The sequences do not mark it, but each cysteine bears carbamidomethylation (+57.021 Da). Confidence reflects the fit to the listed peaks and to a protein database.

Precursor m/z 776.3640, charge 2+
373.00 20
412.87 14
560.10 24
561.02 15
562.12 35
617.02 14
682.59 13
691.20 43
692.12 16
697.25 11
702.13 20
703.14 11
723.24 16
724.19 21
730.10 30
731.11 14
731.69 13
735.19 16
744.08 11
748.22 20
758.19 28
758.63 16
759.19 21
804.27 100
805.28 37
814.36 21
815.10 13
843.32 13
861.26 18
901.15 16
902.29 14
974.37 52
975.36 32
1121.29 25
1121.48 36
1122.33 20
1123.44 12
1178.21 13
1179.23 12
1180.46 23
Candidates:
1. ESDVM(+15.99)GIIETQGEK: 90%
PTMs: oxidation on M5
Theoretical neutral mass: 1550.7134 Da
Intensity explained: 56%
Bonds covered: 5 of 13
Protein: Co-chaperonin GroES (groES, A0A179BMW0)
Assignments:
b5-H2O: 560.10
y5: 562.12
b6-H2O: 617.02
y6: 691.20
y6 M+1: 692.12
b7-H2O: 730.10
b7-H2O M+1: 731.11
b7: 748.22
y7: 804.27
y7 M+1: 805.28
b8-H2O: 843.32
b8: 861.26
y9: 974.37
y9 M+1: 975.36
y10: 1121.48
y10 M+1: 1122.33

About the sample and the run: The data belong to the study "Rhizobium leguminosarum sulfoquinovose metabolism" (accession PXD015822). The specimen is from Rhizobium cf. leguminosarum. Experimental condition: material: whole cell lysate; treatment: sulfoquinovose. The sample was digested using trypsin. The fragmentation method was CID, and the measurements were made on LTQ Orbitrap Elite. Fragment masses are of low resolution, good to about 0.5 m/z.